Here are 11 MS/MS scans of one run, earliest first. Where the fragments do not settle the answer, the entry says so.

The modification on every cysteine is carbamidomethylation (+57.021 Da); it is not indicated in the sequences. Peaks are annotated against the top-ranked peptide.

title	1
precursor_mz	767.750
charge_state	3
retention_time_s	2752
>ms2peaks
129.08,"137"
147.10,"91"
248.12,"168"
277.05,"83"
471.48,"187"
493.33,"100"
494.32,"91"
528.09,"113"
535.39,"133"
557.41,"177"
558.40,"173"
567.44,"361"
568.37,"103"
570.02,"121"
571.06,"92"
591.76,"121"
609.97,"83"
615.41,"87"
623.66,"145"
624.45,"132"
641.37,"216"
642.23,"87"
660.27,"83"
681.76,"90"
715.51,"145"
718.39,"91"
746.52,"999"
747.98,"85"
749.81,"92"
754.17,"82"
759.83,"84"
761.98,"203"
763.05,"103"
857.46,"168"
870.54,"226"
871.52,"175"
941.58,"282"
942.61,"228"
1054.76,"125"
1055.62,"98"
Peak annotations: a1 or y1-H2O 129.08, y1 147.10, y2 248.12, y9^2+ 471.48, y10^2+ 528.09, y5 557.41, b10^2+ 567.44, b11^2+ 623.66, b6 641.37, b6 M+1 642.23, b8 857.46, y8 870.54, y9 941.58, y10 1054.76, y10 M+1 1055.62
Possible peptides:
- RVDQAASEM(ox)ELIAGQKPVITK with an M+1 precursor, 99%
Modifications: oxidation on M9; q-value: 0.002; Observed mass: 2300.228 Da (M+1 peak)

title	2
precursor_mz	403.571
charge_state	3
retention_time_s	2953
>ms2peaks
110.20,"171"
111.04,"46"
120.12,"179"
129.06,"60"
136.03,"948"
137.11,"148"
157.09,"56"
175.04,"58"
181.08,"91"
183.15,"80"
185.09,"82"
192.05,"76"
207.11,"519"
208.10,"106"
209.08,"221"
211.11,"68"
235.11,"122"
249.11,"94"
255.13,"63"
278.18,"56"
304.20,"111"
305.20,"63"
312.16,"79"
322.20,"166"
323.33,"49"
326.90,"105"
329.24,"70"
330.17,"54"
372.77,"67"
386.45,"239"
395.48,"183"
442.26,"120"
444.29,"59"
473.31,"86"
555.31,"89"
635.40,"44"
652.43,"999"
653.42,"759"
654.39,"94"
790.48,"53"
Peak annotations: immonium H 110.20, immonium Y 136.03, y1-H2O 157.09, y1 175.04, a2 207.11, b2 235.11, y2-NH3 255.13, y5^2+ 278.18, y3-NH3 312.16, y6^2+ 326.90, y3 329.24, y7^2+ 395.48, y4 442.26, y5 555.31, y6 652.43
Possible peptides:
- AYLAHPLLGPR with an M+1 precursor, 99%
Modifications: none; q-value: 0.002; Observed mass: 1207.691 Da (M+1 peak)

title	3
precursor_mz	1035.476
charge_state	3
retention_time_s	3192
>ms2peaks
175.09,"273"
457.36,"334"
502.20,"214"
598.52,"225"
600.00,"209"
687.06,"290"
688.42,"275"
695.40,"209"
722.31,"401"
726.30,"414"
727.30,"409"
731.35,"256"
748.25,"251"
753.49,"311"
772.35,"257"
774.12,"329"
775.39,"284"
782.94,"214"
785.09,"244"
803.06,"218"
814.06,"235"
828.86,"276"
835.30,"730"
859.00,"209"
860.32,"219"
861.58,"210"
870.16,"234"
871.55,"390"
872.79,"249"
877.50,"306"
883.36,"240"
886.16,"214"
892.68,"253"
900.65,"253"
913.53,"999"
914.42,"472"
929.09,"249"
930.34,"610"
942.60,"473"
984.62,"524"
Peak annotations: y1 175.09, y8^2+ 457.36, b5-NH3 502.20, y16^2+ 886.16, y8 913.53, y8 M+1 914.42, y17^2+ 942.60, y9 984.62
Possible peptides:
- SDNTTNETQNDLREETAEAAPEVAVQDR with an M+1 precursor, 60%
Observed mass: 3103.406 Da (M+1 peak)

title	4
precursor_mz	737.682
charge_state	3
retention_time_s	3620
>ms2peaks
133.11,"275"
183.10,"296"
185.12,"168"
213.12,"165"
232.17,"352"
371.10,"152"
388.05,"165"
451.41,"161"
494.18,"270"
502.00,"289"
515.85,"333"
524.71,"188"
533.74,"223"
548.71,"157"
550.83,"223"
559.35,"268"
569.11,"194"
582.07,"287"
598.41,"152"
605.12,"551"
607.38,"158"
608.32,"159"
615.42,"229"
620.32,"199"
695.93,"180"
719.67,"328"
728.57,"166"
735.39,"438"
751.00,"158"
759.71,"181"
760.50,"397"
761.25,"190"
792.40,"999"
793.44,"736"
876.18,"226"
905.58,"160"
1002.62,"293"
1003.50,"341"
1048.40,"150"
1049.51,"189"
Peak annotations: y2 232.17, y4 494.18, y10^2+ 502.00, b9^2+ 524.71, y11^2+ 582.07, b5-NH3 598.41, b10^2+ 605.12, y5 607.38, b5 615.42, y7 735.39, y8 792.40, y9 905.58, y10 1002.62, b9 1048.40
Possible peptides:
- IHHLNCGTDCPLGGALFDGR with an M+1 precursor, 99%
Modifications: only the fixed ones; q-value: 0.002; Observed mass: 2210.024 Da (M+1 peak)

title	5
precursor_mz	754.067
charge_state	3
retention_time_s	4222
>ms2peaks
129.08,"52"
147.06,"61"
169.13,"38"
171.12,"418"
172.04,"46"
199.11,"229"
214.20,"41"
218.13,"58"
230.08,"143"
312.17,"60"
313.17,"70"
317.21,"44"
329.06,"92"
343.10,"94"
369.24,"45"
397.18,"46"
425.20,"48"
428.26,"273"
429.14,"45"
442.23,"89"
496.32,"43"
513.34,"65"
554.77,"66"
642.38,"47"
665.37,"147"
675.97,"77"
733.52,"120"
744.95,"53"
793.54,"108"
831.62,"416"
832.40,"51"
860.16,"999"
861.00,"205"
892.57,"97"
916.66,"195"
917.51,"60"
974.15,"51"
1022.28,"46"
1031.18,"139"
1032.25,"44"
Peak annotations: y1-H2O 129.08, y1 147.06, a2 171.12, b2 199.11, y2 218.13, b3 313.17, y3 317.21, b4 or y4-NH3 428.26, a5 513.34, y6 665.37, y13^2+ 733.52, y7 793.54, y15^2+ 831.62, y16^2+ 860.16, y8 892.57, y17^2+ 916.66, y18^2+ 974.15, y19^2+ 1031.18
Possible peptides:
- VVNDIGPVDTDEIVKGYQVAK with an M+1 precursor, 99%
Modifications: none; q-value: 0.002; Observed mass: 2259.179 Da (M+1 peak)

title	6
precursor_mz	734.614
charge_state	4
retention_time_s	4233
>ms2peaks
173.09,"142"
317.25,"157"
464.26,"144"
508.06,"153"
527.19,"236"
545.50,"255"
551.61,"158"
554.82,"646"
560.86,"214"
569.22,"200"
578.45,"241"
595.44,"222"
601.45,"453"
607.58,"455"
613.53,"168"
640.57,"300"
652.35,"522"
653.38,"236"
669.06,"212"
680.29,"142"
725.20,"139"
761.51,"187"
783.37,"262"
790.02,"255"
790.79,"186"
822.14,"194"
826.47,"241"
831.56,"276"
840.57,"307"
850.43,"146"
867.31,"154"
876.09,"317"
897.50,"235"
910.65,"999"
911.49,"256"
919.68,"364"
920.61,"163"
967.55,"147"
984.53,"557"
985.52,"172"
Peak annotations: y3 317.25, y4 464.26, b13^3+ 508.06, b14^3+ 527.19, b15^3+ 560.86, y5 or b10^2+ 595.44, b17^3+ 613.53, y6 652.35, y6 M+1 653.38, b11^2+ 669.06, b19^3+ or b6-H2O 680.29, b13^2+ 761.51, y7 783.37, b14^2+ 790.02, b7 826.47, b15-H2O^2+ 831.56, b15^2+ 840.57, b16^2+ 876.09, y8 897.50, b17-H2O^2+ 910.65, b17^2+ 919.68, y9 984.53, y9 M+1 985.52
Possible peptides:
- ARDNKLQPHEFQGGTASISNMGMFGIK with an M+1 precursor, 98%
Modifications: none; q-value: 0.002; Observed mass: 2934.427 Da (M+1 peak)

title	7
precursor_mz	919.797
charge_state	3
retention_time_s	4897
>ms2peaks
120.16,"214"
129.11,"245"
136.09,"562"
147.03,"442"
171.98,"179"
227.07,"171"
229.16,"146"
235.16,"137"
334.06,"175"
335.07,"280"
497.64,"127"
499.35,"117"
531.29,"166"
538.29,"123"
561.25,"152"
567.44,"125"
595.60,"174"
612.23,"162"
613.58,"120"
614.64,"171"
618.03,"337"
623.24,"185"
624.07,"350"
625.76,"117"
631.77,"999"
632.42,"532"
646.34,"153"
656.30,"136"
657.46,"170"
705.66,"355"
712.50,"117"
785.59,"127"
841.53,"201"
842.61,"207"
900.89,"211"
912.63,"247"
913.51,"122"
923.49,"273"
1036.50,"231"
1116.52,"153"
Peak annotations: immonium F 120.16, y1-H2O 129.11, immonium Y 136.09, y1 147.03, b2 171.98, b3 335.07, b9^2+ 497.64, y4 531.29, b10^2+ 561.25, b11^2+ 618.03, b6 623.24, y15^3+ or y10^2+ 631.77, y5 646.34, y11^2+ 705.66, y7 923.49, y8 1036.50
Possible peptides:
- GNYACGIKEQIIFPEINYDRIDK with an M+1 precursor, 99%
Modifications: only the fixed ones; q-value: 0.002; Observed mass: 2756.369 Da (M+1 peak)

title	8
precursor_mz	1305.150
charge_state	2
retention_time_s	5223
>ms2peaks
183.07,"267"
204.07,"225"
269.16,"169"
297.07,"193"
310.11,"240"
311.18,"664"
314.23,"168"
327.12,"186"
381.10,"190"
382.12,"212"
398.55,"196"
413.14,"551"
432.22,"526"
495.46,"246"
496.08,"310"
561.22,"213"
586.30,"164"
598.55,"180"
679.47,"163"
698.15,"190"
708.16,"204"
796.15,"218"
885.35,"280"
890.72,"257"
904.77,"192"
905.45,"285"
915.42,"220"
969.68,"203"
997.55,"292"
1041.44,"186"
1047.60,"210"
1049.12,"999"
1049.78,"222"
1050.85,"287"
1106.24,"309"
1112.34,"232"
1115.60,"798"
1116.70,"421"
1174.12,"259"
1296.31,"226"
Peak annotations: b2-NH3 183.07, b3-H2O 310.11, b3-NH3 311.18, b4-H2O 381.10, b4-NH3 382.12, y4 432.22, y5 561.22, y14^2+ 698.15, y9 905.45, y11 1115.60, y11 M+1 1116.70
Possible peptides:
- QAQANPWEAFAAAHPIGSTVEGEVK with an M+1 precursor, 90%
Modifications: none; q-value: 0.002; Observed mass: 2608.285 Da (M+1 peak)

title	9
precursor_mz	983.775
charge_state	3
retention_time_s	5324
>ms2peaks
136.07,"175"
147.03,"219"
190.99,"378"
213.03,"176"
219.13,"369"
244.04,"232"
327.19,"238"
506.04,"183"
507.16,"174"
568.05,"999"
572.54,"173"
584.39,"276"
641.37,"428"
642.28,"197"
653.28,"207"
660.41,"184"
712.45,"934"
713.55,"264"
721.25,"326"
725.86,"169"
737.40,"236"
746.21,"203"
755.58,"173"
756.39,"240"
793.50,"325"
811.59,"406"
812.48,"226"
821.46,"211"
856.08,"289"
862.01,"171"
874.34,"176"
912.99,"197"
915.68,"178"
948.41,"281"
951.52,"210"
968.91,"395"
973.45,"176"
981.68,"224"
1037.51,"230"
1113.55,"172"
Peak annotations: a2 190.99, b2 219.13, b6^2+ 327.19, y6 584.39, y7 641.37, y7 M+1 642.28, b6 653.28, y8 712.45, y8 M+1 713.55, b14^2+ 725.86, y9-H2O 793.50, y9 811.59, y9 M+1 812.48, y19^2+ 968.91, y11 981.68
Possible peptides:
- M(ox)AGDDFAGACPFHGDCLEGLVAGPGIAAR with an M+1 precursor, 90%
Modifications: oxidation on M1; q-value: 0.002; Observed mass: 2948.303 Da (M+1 peak)

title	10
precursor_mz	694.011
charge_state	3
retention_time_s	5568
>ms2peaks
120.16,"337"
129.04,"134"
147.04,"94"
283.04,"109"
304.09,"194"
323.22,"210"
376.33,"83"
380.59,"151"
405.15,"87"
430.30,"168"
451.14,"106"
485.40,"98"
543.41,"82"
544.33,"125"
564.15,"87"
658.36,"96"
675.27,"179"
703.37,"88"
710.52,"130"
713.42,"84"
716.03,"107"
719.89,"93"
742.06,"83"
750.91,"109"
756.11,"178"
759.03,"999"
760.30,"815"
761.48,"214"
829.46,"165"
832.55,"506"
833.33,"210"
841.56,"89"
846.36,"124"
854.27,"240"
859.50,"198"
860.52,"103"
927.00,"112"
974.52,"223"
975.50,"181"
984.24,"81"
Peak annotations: immonium F 120.16, y1-H2O 129.04, y1 147.04, y9^2+ 430.30, y11^2+ 544.33, b5 564.15, y13^2+ 675.27, y7 703.37, y14^2+ 710.52, y15^2+ 759.03, y8 760.30, y8 M+1 761.48, y16^2+ 832.55, b8 846.36, y9 859.50, y9 M+1 860.52, y10 974.52, y19^2+ 984.24
Possible peptides:
- LN(deam)GMFPANFLDVGGGANKEK, 90%
Modifications: deamidation on N2; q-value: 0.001; Observed mass: 2079.011 Da

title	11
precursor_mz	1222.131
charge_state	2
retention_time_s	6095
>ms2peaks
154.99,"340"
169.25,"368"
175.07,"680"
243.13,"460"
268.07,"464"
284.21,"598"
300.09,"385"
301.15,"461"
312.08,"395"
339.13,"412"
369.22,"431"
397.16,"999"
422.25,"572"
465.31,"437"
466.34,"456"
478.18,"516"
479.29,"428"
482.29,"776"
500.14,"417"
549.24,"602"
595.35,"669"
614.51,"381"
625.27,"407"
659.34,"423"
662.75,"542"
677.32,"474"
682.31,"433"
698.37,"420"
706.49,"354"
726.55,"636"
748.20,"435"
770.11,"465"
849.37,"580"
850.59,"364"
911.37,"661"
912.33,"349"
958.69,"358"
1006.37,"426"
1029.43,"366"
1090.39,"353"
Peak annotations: y1 175.07, b3 284.21, b4 397.16, y4 549.24, y5 677.32, b7 726.55, y6 748.20, y7 849.37
Possible peptides:
- LGLLLSEIGQAN(deam)GVEVTAQEMNR, 75%
- LGLLLSEIGQ(deam)ANGVEVTAQEMNR, 5%
Observed mass: 2442.247 Da

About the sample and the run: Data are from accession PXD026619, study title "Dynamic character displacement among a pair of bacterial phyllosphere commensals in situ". The study covers Rhizobium sp. Leaf68 and Sphingomonas sp. Leaf257. Two leaf commensal bacteria, Sphingomonas Leaf257 and Rhizobium Leaf68, were recovered from Arabidopsis phyllosphere after mono- or co-colonization and their proteomes compared. Growth on agar served as a reference to in planta conditions. The aim was to test whether co-occurrence shifts proteome allocation. The digesting enzyme was trypsin. Tandem mass spectra were obtained on Orbitrap Fusion by means of HCD fragmentation. Fragments were measured at unit resolution, so match them within 0.5 m/z.